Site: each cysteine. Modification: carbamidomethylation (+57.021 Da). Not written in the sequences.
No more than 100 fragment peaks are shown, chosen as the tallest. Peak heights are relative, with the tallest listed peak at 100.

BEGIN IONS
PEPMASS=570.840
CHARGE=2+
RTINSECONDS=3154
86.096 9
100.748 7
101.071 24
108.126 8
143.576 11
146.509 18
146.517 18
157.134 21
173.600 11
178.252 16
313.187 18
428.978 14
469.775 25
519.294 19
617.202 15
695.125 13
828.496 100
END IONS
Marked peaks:
y5: 519.294
y8 +PVL: 828.496
b3 +AIQ: 313.187
y9-H2O++: 469.775
a2: 157.134
imm L/I: 86.096
imm Q: 101.071
Proposed peptides:
- AIQPVLSGLSR [60%]
Precursor neutral mass: 1139.665 Da

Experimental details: The peptides result from digestion with trypsin. The technique used to fragment the peptides was HCD.